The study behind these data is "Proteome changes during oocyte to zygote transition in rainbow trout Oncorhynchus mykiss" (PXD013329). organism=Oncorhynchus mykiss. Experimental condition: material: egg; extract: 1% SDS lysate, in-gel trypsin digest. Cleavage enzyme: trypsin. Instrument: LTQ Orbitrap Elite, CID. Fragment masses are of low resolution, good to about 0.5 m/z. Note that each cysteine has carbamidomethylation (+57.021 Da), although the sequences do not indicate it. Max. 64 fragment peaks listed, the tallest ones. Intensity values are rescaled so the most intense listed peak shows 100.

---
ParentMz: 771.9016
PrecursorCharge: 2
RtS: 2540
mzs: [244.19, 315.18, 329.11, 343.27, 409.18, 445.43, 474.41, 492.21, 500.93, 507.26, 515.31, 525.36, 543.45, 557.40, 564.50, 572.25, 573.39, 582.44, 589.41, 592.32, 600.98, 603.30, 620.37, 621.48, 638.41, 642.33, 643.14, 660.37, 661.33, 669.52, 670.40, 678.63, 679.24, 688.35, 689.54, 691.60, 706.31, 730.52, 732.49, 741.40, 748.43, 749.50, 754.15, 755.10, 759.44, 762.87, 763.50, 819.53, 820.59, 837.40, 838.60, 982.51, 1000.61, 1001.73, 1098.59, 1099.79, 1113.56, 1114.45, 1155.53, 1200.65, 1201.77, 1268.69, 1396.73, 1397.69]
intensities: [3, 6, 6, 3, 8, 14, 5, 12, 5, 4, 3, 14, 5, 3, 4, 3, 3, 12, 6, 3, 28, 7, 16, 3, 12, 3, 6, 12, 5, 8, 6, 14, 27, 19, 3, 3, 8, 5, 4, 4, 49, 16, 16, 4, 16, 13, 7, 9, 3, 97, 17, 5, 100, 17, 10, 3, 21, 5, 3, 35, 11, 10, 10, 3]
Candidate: GEGVSLYAPSHGLQK
Certainty: 0.99
Mods: none
Molecular formula: C68H107N19O22
Monoisotopic mass: 1541.7838 Da
Cleavages seen: 12 of 14
Measured neutral mass: 1541.789 Da
Stretches of unproven order: G1-E2, A8-P9
Peaks accounted for: 445.43 y4, 582.44 y5, 669.52 y6, 837.40 y8, 1000.61 y9, 500.93 y9^2, 1113.56 y10, 557.40 y10^2, 1200.65 y11, 600.98 y11^2, 679.24 y13^2, 244.19 b3, 343.27 b4, 543.45 b6, 706.31 b7, 1098.59 b11, 1155.53 b12, 1268.69 b13, 1396.73 b14, 748.43 y7-H2O, 819.53 y8-H2O, 982.51 y9-H2O, 525.36 b6-H2O, 688.35 b7-H2O, 759.44 b8-H2O, 315.18 a4, 515.31 a6, 762.87 parent-H2O^2, 689.54 b7-H2O+i, 749.50 y7-H2O+i, 820.59 y8-H2O+i, 838.60 y8+i, 1001.73 y9+i, 1099.79 b11+i, 1114.45 y10+i, 1201.77 y11+i, 1397.69 b14+i